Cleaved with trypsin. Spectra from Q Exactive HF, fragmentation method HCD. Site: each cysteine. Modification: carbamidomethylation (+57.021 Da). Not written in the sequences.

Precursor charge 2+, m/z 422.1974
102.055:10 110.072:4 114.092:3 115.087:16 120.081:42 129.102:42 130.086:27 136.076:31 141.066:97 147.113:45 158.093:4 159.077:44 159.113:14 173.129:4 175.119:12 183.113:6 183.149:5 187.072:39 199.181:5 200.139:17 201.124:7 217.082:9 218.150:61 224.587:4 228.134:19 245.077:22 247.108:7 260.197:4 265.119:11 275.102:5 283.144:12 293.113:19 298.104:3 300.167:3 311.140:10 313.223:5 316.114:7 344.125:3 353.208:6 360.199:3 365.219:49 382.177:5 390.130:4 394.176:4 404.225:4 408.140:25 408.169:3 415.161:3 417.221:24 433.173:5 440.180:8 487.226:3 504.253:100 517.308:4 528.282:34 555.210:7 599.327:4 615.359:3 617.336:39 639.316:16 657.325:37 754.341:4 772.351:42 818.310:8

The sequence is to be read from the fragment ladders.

A neutral mass of 842.380 Da follows from the precursor at m/z 422.1974 with charge 2+.

y-ion series, C-terminus onward, starting at 19.018 (water plus a proton):
y1 147.113: +128.095 = K
y2 218.150: +71.037 = A
y3 365.219: +147.069 = F
y4 528.282: +163.063 = Y
y5 657.325: +129.043 = E
y6 772.351: +115.026 = D
Remainder from the last y ion to MH+: 71.04 = A

b series, N-terminal end first, starting from the mass of a proton (1.007):
b ion 187.072: +186.065 = a gap that fits W, or A + D, or E + G (order open)
b ion 316.114: +129.042 = E

The matched sequence, ADEYFAK, has a theoretical mass of 842.381 Da.

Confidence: 99%
Identified fragments: y2 at 218.150 | y3 at 365.219 | y1 at 147.113 | a2 at 159.077 | y6 at 772.351 | F immonium at 120.081 | y1-H2O at 129.102 | b2 at 187.072 | y5 at 657.325 | y4 at 528.282 | Y immonium at 136.076 | y1-NH3 at 130.086 | internal DEY at 408.140 | internal DE at 245.077 | internal EY at 293.113 | y2-H2O at 200.139 | y5-H2O at 639.316 | internal YF-CO at 283.144 | internal EY-CO at 265.119 | internal YF at 311.140 | E immonium at 102.055 | internal DE-CO at 217.082 | internal EYF at 440.180 | y2-NH3 at 201.124 | internal DEYF at 555.210 | b3 at 316.114 | internal YFA at 382.177 | internal EY-H2O at 275.102 | y6-H2O at 754.341 | internal DEY-H2O at 390.130 | b3-H2O at 298.104